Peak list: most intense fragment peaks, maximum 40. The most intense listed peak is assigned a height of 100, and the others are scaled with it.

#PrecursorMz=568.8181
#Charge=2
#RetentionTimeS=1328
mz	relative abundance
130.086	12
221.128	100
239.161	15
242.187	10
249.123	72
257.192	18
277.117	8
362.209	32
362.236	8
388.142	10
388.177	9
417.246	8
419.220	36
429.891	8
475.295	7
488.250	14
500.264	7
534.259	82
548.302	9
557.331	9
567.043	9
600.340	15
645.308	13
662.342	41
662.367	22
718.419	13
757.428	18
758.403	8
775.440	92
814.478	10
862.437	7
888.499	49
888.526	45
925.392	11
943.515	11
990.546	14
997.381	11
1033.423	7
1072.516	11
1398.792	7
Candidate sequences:
* TFILKDGSQK (99%)
Matched intensity: 67% | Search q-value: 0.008 | Protein: Adrenodoxin homolog, mitochondrial (YAH1, Q12184) | Location: 64-73 | Species: Saccharomyces cerevisiae | Measured neutral mass: 1135.622 Da | Residues the ladder does not order: T1-F2, S8-Q9
Annotation: 419.220 = y4+, 534.259 = y5+ +D, 662.342 = y6+ +K, 888.526 = y8+ +IL, 249.123 = b2+ +TF, 362.209 = b3+ +I, 475.295 = b4+ +L, 718.419 = b6+ +KD, 775.440 = b7+ +G, 990.546 = b9+ +SQ, 130.086 = y1-NH3+, 645.308 = y6-NH3+, 757.428 = b7-H2O+, 758.403 = b7-NH3+, 221.128 = a2+, 242.187 = internal LK

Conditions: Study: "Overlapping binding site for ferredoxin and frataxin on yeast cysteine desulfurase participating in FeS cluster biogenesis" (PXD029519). Species in the dataset: Escherichia coli and Saccharomyces cerevisiae. Purified yeast iron-sulfur cluster assembly proteins produced in E. coli were analysed by in-gel digestion and LC-MS/MS. The run confirms the presence of E. coli acyl carrier protein in the NIA complex preparation and identifies degradation products of the Yah1-GST fusion protein. Experimental condition: extract: in-gel trypsin digest. The proteins had been digested by trypsin. Spectrometer: TripleTOF 5600.